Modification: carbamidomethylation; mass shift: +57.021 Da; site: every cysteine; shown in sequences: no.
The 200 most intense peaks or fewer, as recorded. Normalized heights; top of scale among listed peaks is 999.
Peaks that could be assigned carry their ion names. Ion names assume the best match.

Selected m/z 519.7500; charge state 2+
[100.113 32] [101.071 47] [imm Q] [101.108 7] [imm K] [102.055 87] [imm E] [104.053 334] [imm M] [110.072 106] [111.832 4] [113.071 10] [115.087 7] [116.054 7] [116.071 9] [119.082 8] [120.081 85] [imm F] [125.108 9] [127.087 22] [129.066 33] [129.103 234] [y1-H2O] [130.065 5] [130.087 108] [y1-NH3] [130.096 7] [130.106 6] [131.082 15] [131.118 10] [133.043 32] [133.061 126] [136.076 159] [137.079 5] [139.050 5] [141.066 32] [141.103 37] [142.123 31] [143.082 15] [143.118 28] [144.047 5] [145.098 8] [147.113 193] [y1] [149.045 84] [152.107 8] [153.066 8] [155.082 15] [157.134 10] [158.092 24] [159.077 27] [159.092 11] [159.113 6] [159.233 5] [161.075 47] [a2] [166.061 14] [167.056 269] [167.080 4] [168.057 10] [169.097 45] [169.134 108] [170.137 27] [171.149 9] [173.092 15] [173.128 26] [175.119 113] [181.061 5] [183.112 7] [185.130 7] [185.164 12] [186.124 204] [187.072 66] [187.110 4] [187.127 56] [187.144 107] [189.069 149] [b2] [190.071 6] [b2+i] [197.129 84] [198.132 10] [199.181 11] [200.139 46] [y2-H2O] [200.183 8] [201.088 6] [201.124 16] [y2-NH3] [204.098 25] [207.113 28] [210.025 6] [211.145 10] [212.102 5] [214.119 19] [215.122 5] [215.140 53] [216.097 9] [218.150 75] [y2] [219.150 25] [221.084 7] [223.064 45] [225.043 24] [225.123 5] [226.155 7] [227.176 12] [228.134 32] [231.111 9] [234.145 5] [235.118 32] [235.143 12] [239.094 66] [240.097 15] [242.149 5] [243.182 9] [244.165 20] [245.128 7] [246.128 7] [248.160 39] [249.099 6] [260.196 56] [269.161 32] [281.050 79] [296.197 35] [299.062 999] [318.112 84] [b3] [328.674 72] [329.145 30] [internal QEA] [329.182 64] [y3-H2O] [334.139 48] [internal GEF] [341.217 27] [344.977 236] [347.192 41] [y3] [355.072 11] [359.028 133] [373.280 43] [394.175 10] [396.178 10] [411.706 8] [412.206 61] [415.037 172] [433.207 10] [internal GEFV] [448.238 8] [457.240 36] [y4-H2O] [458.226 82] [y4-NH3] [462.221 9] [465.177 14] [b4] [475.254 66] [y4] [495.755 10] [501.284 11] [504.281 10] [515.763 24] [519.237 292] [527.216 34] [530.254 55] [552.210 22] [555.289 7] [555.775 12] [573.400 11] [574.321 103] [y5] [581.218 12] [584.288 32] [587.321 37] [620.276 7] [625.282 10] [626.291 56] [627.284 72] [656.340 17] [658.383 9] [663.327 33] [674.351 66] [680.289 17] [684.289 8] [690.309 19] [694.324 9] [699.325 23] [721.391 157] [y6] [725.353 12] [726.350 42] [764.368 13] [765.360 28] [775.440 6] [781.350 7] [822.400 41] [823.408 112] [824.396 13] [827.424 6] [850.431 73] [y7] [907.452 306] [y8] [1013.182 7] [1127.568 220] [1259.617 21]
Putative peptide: MGEFVQEAK [very high]
Mods: none; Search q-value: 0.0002; Measured neutral mass: 1037.485 Da

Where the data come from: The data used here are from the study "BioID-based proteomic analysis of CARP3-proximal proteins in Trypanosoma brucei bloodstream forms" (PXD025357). The sample was taken from Trypanosoma brucei. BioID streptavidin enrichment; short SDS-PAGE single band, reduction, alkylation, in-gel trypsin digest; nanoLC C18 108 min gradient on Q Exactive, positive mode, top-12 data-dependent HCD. Sample details: material: cells; time: bloodstream form. Proteins were digested with trypsin. Spectra were acquired on Q Exactive. Fragment peaks have been charge-reduced to 1+ wherever their charge could be determined.